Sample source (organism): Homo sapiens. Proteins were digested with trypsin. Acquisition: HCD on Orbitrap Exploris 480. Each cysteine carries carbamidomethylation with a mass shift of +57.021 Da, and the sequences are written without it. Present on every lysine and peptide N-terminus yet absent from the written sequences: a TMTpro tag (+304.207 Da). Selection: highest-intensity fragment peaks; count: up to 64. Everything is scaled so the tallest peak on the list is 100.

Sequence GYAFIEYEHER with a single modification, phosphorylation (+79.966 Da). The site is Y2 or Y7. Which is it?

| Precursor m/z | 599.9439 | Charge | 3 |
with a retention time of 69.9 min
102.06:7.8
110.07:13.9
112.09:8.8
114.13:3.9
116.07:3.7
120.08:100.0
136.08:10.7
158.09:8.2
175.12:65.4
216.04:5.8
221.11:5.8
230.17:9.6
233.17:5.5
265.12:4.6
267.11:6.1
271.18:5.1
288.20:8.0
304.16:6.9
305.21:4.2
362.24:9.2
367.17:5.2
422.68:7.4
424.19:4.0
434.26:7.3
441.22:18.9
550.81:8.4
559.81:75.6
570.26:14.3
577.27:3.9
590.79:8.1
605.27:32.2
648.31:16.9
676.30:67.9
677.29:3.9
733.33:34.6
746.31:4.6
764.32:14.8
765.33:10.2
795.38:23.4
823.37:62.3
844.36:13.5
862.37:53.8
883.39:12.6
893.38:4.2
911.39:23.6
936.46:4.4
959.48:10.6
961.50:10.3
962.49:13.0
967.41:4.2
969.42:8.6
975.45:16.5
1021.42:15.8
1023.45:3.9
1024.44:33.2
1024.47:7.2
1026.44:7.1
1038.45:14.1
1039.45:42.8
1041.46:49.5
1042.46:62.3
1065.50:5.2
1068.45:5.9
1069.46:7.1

The modified residue is Y2: GY[+79.9663]AFIEYEHER. Agreement with b3 at 676.30, b4 at 823.37 and y6 at 862.37 is found for Y2 but not for Y7.

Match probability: 0.99
Labelled peaks:
  175.12 y1
  304.16 y2
  441.22 y3
  221.11 y3^2+
  570.26 y4
  733.33 y5
  367.17 y5^2+
  862.37 y6
  975.45 y7
  362.24 b1
  605.27 b2
  676.30 b3
  823.37 b4
  936.46 b5
  1065.50 b6
  158.09 y1-NH3
  424.19 y3-NH3
  844.36 y6-H2O
  422.68 y6-H2O^2+
  577.27 a2
  648.31 a3
  795.38 a4
  267.11 internal EH
  102.06 Imm-E
  110.07 Imm-H
  112.09 Imm-R-NH3
  120.08 Imm-F
  136.08 Imm-Y
  216.04 Imm-Y(ph)
  305.21 intact tag